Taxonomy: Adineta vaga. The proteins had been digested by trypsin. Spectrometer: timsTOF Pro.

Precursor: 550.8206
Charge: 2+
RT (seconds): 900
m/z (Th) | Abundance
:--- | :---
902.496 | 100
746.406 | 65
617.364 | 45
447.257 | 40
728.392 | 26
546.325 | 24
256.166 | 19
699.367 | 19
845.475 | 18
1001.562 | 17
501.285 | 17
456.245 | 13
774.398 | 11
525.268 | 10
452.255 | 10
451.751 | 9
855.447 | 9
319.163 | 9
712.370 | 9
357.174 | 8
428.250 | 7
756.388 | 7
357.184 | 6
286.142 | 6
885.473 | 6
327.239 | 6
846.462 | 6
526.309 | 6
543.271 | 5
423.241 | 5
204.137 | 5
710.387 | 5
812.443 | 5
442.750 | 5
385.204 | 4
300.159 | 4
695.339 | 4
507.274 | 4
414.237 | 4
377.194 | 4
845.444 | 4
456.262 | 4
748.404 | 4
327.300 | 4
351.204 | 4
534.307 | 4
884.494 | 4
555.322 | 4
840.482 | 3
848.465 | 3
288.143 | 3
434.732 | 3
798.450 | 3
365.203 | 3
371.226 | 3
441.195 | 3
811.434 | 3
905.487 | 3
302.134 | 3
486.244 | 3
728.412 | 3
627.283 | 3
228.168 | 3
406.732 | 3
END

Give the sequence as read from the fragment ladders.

With m/z 550.8206 and charge 2+, the precursor has a neutral mass of 1099.627 Da.

The y series is read from the C-terminus and starts from water plus a proton (19.018):
y2 204.137: +185.119 = a gap (could be G + K, in either order)
y3 319.163: +115.026 = D
y4 447.257: +128.094 = K
y5 546.325: +99.068 = V
y6 617.364: +71.039 = A
y7 746.406: +129.042 = E
y8 845.475: +99.069 = V
y9 902.496: +57.021 = G
y10 1001.562: +99.066 = V
Remaining mass between the last y ion and MH+: 99.07 = V

These steps get as far as VVGVEAVKD<185.119>, leaving the gaps open.

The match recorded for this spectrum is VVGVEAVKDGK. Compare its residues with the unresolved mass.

185.119: GK, 185.116 by calculation
The whole peptide comes to 1099.624 Da, against 1099.627 measured.

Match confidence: near certain, 99%
Peak annotations: y2 = 204.14 | a3 = 228.17 | b3 = 256.17 | internal-GVE = 286.14 | y3-NH3 = 302.13 | y3 = 319.16 | y8-H2O^2 = 414.24 | y8^2 = 423.24 | internal-EAVK = 428.25 | y9-H2O^2 = 442.75 | y4 = 447.26 | y9^2 = 451.75 | y9^2 iso1 = 452.26 | y10^2 = 501.29 | y5 = 546.33 | y6 = 617.36 | y7-H2O = 728.39 | y7 = 746.41 | y8 = 845.48 | y9-H2O = 884.49 | y9-NH3 = 885.47 | y9 = 902.50 | y10 = 1001.56